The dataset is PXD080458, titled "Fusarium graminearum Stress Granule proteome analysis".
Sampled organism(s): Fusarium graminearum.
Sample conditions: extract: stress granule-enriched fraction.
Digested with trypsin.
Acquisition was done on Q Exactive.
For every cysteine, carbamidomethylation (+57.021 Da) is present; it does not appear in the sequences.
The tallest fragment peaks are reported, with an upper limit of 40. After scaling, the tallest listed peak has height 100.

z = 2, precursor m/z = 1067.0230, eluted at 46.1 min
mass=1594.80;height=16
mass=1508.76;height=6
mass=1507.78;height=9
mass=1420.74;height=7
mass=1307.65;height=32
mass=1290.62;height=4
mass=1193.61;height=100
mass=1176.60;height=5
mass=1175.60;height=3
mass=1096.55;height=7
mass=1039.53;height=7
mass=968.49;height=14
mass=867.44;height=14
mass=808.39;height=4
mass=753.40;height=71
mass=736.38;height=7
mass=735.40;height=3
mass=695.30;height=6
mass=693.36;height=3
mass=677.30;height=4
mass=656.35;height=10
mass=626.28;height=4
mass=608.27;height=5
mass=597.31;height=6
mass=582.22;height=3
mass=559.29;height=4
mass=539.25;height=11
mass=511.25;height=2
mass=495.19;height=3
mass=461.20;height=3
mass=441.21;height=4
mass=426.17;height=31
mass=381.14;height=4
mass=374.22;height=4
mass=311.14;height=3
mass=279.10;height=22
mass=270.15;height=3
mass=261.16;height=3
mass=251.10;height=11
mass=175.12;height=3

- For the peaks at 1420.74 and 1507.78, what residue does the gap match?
  The step is 87.04; serine (S) has residue mass 87.03 and matches it.

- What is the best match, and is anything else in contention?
  #1 DYFISSLNPGATNPPGQAQR (prob. 99%)

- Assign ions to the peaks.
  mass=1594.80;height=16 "y16"
mass=1508.76;height=6 "unknown"
mass=1507.78;height=9 "y15"
mass=1420.74;height=7 "y14"
mass=1307.65;height=32 "y13"
mass=1290.62;height=4 "y13-NH3"
mass=1193.61;height=100 "y12"
mass=1176.60;height=5 "unknown"
mass=1175.60;height=3 "y12-H2O"
mass=1096.55;height=7 "y11"
mass=1039.53;height=7 "y10"
mass=968.49;height=14 "y9"
mass=867.44;height=14 "y8"
mass=808.39;height=4 "b7-H2O"
mass=753.40;height=71 "y7"
mass=736.38;height=7 "y7-NH3"
mass=735.40;height=3 "unknown"
mass=695.30;height=6 "b6-H2O"
mass=693.36;height=3 "unknown"
mass=677.30;height=4 "unknown"
mass=656.35;height=10 "y6"
mass=626.28;height=4 "b5"
mass=608.27;height=5 "unknown"
mass=597.31;height=6 "y12^2"
mass=582.22;height=3 "unknown"
mass=559.29;height=4 "y5"
mass=539.25;height=11 "b4"
mass=511.25;height=2 "a4"
mass=495.19;height=3 "unknown"
mass=461.20;height=3 "unknown"
mass=441.21;height=4 "int PGATN"
mass=426.17;height=31 "b3"
mass=381.14;height=4 "unknown"
mass=374.22;height=4 "y3"
mass=311.14;height=3 "int YF"
mass=279.10;height=22 "b2"
mass=270.15;height=3 "unknown"
mass=261.16;height=3 "int FI"
mass=251.10;height=11 "a2"
mass=175.12;height=3 "y1"

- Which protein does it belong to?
  2-methoxy-6-polyprenyl-1,4-benzoquinol methylase, mitochondrial (COQ5, A0A4E9DJC1, Gibberella zeae), residues 162 to 181.